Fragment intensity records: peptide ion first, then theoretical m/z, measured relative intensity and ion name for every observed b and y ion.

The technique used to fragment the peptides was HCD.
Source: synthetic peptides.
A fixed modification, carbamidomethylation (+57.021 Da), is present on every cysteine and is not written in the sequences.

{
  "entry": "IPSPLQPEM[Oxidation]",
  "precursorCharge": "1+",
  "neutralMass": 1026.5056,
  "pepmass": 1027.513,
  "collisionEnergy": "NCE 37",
  "mass": [166.053, 211.144, 295.096, 298.176, 392.149, 395.229, 508.313, 520.207, 636.372, 730.344, 733.424, 862.467, 914.429],
  "int": [233, 721, 188, 467, 999, 542, 192, 37, 203, 46, 6, 10, 8],
  "label": ["y1", "b2", "y2", "b3", "y3", "b4", "b5", "y4", "b6", "y6", "b7", "b8", "y8"]
}

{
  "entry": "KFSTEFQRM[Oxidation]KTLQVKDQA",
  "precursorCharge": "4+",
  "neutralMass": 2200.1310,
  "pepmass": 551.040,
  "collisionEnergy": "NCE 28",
  "mass": [218.114, 276.171, 333.140, 344.685, 401.227, 434.714, 461.235, 464.250, 467.571, 505.266, 512.764, 536.956, 560.304, 580.975, 586.282, 593.293, 613.652, 623.673, 642.663, 650.329, 662.016, 688.362, 691.686, 704.702, 731.396, 757.395, 801.446, 869.451, 870.959, 919.975],
  "int": [40, 65, 14, 18, 26, 15, 72, 20, 30, 44, 90, 100, 164, 107, 41, 41, 66, 20, 577, 109, 121, 121, 999, 58, 25, 42, 39, 24, 34, 24],
  "label": ["y2", "b2", "y3", "y6 2+", "y7 2+", "b7 2+", "y4", "b4", "b11 3+", "b12 3+", "b8 2+", "y13 3+", "y5", "b14 3+", "b9 2+", "b5", "y15 3+", "b15 3+", "y16 3+", "b10 2+", "b16 3+", "y6", "y17 3+", "b17 3+", "y12 2+", "b12 2+", "y7", "y14 2+", "b14 2+", "y15 2+"]
}

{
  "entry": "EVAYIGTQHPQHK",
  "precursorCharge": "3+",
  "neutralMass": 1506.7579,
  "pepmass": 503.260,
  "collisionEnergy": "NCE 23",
  "mass": [147.113, 229.118, 255.145, 284.172, 300.155, 387.704, 438.228, 463.219, 466.738, 509.283, 523.281, 604.812, 640.331, 689.865],
  "int": [48, 97, 8, 24, 22, 11, 44, 20, 999, 46, 923, 353, 603, 18],
  "label": ["y1", "b2", "y4 2+", "y2", "b3", "y6 2+", "y7 2+", "b4", "y8 2+", "y4", "y9 2+", "y10 2+", "y11 2+", "y12 2+"]
}

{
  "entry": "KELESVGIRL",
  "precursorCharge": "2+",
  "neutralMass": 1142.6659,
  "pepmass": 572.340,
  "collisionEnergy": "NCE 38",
  "mass": [132.102, 258.145, 288.203, 371.229, 401.287, 458.309, 500.271, 506.793, 557.377, 587.304, 644.409, 686.372, 743.393, 773.452, 886.536, 1015.578],
  "int": [28, 113, 59, 55, 22, 184, 22, 17, 143, 10, 604, 7, 12, 807, 999, 728],
  "label": ["y1", "b2", "y2", "b3", "y3", "y4", "b4", "b9 2+", "y5", "b5", "y6", "b6", "b7", "y7", "y8", "y9"]
}

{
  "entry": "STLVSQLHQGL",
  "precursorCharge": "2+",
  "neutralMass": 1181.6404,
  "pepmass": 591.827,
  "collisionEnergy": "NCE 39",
  "mass": [132.102, 189.087, 189.123, 284.166, 302.171, 317.182, 401.239, 454.241, 567.325, 695.383, 782.416, 881.484, 994.568],
  "int": [73, 374, 30, 999, 189, 109, 28, 594, 151, 63, 411, 165, 60],
  "label": ["y1", "b2", "y2", "y5 2+", "b3", "y3", "b4", "y4", "y5", "y6", "y7", "y8", "y9"]
}

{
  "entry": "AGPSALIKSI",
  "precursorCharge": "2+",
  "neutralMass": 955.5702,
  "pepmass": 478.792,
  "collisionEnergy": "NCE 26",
  "mass": [129.066, 132.102, 219.134, 226.119, 287.202, 313.151, 347.229, 369.729, 384.188, 413.245, 414.763, 443.274, 460.313, 497.272, 573.397, 610.356, 644.434, 731.466, 738.451, 825.483, 828.519, 885.540],
  "int": [29, 34, 112, 17, 1, 30, 122, 5, 49, 15, 999, 105, 78, 56, 89, 47, 68, 59, 13, 24, 23, 14],
  "label": ["b2", "y1", "y2", "b3", "y5 2+", "b4", "y3", "b8 2+", "b5", "b9 2+", "y8 2+", "y9 2+", "y4", "b6", "y5", "b7", "y6", "y7", "b8", "b9", "y8", "y9"]
}

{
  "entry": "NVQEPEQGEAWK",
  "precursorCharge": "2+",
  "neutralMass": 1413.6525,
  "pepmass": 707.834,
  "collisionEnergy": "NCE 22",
  "mass": [147.113, 214.119, 333.192, 342.177, 404.229, 471.220, 472.727, 533.272, 537.249, 568.273, 590.293, 601.278, 650.812, 697.315, 718.352, 825.374, 847.394, 882.395, 944.447, 1011.438, 1073.490, 1082.475, 1201.548, 1268.554],
  "int": [75, 352, 75, 330, 68, 519, 111, 11, 9, 6, 87, 652, 84, 18, 41, 30, 17, 5, 999, 18, 364, 31, 322, 26],
  "label": ["y1", "b2", "y2", "b3", "y3", "b4", "y8 2+", "y4", "y9 2+", "b5", "y5", "y10 2+", "y11 2+", "b6", "y6", "b7", "y7", "b8", "y8", "b9", "y9", "b10", "y10", "b11"]
}

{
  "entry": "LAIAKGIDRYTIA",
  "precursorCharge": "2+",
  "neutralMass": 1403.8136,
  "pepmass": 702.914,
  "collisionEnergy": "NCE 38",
  "mass": [185.128, 203.139, 298.213, 369.250, 469.793, 518.793, 554.311, 601.848, 610.854, 623.351, 646.372, 738.378, 851.462, 908.484, 938.578, 1036.579, 1107.616, 1202.689, 1220.700, 1291.737],
  "int": [681, 56, 320, 56, 14, 125, 40, 25, 31, 199, 42, 105, 103, 999, 8, 491, 507, 18, 105, 24],
  "label": ["b2", "y2", "b3", "b4", "b9 2+", "y9 2+", "y10 2+", "b11 2+", "y11 2+", "y5", "y12 2+", "y6", "y7", "y8", "b9", "y9", "y10", "b11", "y11", "y12"]
}

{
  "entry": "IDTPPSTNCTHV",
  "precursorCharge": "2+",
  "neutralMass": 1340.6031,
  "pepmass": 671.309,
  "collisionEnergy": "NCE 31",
  "mass": [229.118, 255.145, 330.166, 356.193, 427.219, 458.203, 506.729, 516.224, 557.253, 630.266, 731.314, 818.346, 915.399, 1012.452, 1113.499, 1228.526],
  "int": [156, 55, 52, 12, 7, 164, 999, 17, 49, 30, 37, 75, 423, 239, 26, 28],
  "label": ["b2", "y2", "b3", "y3", "b4", "y8 2+", "y9 2+", "y4", "y10 2+", "y5", "y6", "y7", "y8", "y9", "y10", "y11"]
}

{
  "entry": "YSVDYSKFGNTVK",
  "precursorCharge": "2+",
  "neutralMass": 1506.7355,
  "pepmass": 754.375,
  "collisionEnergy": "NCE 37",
  "mass": [147.113, 246.181, 251.103, 461.272, 465.198, 518.293, 522.280, 665.362, 672.843, 793.457, 880.489, 990.457, 1043.552, 1158.579, 1257.647],
  "int": [524, 129, 999, 93, 217, 335, 86, 539, 83, 212, 384, 79, 219, 332, 93],
  "label": ["y1", "y2", "b2", "y4", "b4", "y5", "y9 2+", "y6", "y12 2+", "y7", "y8", "b8", "y9", "y10", "y11"]
}

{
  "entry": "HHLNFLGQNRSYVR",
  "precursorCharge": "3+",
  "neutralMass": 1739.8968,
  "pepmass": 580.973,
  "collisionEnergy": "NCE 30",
  "mass": [138.066, 175.119, 275.125, 388.209, 410.217, 490.257, 502.252, 524.283, 546.799, 620.333, 649.320, 652.834, 677.355, 733.897, 762.405, 783.900, 794.427, 802.426],
  "int": [16, 130, 292, 22, 9, 45, 19, 33, 26, 71, 21, 12, 377, 999, 25, 17, 35, 396],
  "label": ["b2 2+", "y1", "b2", "b3", "b7 2+", "y8 2+", "b4", "y4", "y9 2+", "y10 2+", "b5", "b11 2+", "y11 2+", "y12 2+", "b6", "b13 2+", "y6", "y13 2+"]
}